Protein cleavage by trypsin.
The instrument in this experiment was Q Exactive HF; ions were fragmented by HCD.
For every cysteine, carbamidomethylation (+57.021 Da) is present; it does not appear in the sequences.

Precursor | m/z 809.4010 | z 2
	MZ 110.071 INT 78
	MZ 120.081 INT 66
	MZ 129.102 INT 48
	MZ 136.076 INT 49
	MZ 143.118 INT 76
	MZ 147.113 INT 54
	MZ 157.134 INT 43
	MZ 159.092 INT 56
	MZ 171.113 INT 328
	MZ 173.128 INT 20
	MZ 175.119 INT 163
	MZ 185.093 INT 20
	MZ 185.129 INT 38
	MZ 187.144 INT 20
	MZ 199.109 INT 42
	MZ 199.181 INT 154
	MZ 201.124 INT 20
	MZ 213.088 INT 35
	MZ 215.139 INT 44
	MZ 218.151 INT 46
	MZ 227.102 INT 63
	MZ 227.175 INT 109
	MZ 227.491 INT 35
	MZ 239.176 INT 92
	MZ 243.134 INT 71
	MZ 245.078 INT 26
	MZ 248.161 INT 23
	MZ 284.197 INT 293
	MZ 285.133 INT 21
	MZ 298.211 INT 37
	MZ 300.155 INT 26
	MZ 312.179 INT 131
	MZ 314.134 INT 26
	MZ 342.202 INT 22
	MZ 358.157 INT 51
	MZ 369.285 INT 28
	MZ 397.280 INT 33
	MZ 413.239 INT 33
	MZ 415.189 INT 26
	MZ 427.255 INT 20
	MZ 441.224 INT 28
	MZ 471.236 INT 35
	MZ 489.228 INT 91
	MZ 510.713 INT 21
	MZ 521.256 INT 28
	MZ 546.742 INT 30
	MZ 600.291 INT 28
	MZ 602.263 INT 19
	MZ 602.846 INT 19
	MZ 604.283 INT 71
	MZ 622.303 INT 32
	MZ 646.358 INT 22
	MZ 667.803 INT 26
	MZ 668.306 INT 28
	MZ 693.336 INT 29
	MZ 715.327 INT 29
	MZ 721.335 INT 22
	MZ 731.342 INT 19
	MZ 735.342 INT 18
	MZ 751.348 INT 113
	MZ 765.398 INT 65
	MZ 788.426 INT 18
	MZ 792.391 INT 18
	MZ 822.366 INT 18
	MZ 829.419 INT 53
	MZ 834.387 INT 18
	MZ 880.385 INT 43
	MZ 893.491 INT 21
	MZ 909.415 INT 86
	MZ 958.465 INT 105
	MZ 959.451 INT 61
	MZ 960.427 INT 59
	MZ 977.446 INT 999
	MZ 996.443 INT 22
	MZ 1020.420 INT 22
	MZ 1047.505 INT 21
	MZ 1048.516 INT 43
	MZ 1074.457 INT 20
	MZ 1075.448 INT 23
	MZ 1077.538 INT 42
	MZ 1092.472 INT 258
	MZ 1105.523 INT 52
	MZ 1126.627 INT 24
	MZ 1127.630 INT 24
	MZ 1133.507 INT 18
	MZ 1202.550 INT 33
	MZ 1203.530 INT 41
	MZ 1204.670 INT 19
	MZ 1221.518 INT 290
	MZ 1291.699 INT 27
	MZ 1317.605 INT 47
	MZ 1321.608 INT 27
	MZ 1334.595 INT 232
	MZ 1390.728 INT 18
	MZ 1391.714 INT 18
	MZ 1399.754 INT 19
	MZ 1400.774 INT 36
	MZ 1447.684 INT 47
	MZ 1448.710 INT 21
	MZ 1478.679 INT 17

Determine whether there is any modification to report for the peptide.
No modifications to list.

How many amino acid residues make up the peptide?
13 residues.

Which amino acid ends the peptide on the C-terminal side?
Residue: arginine (R).

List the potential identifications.
1) VAILEDPEFYEHR (0.99)

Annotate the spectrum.
imm(H) = 110.071, imm(F) = 120.081, imm(Y) = 136.076, a2 = 143.118, AI-CO internal = 157.134, b2 = 171.113, y1 = 175.119, DP-CO internal = 185.093, AI internal = 185.129, PE-CO internal = 199.109, IL-CO internal = 199.181, DP internal = 213.088, LE-CO internal = 215.139, PE internal = 227.102, IL internal = 227.175, LE internal = 243.134, ED internal = 245.078, b3 = 284.197, AIL internal = 298.211, y2 = 312.179, a4 = 369.285, b4 = 397.280, AILE internal = 427.255, y3 = 441.224, y7 2+ = 489.228, y8 2+ = 546.742, y9-H2O 2+ = 602.263, y4 = 604.283, y10 2+ = 667.803, y10 2+ 13C = 668.306, y5 = 751.348, y6 = 880.385, y7-NH3 = 960.427, y7 = 977.446, y8-H2O = 1074.457, y8-NH3 = 1075.448, y8 = 1092.472, y9 = 1221.518, y10 = 1334.595, y11 = 1447.684
Probably mixed in: EHEHVVECISWAPESSYSSISEATGSETK [z=4] - y1 = 147.113, y2 = 248.161, y5 = 521.256, y6 = 622.303, y7 = 693.336, b6 = 731.342, y9 = 909.415, b8 = 1020.420, b9 = 1133.507